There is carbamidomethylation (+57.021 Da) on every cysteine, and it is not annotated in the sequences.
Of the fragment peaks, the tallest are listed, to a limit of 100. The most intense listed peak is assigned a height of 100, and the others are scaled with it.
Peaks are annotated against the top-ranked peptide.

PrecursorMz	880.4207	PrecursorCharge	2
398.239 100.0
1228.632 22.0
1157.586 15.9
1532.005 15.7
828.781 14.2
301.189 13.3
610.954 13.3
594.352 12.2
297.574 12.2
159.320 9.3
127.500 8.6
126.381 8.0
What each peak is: 301.19 [y3] | 398.24 [y4] | 1157.59 [y10] | 1228.63 [y11]
Candidates, best first:
1) GAQGSMAQEEIM[Oxidation]LPGPK | 0.90
Theoretical neutral mass: 1758.8281 Da | Precursor mass error: -0.7 ppm | Backbone bonds with an ion: 4 of 16 | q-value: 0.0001 | From protein: Far upstream element-binding protein 3 isoform X1 (LOC113494229, A0A7E5VJ04) | Position in protein: 201-217 | Organism: Trichoplusia ni | Order taken from the database: G1-M6, Q8-L13, G15-K17

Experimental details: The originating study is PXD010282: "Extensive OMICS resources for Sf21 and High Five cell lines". The study covers Spodoptera frugiperda and Trichoplusia ni. The sample: strain: High Five; material: cells; extract: tryptic peptides, high pH reversed-phase prefractionated; method: MaxQuant Andromeda peak list, HCD FTMS. The protein sample was treated with trypsin for digestion. These are deconvoluted peaks, so an ion of higher charge, the precursor included, can appear at its 1+ m/z.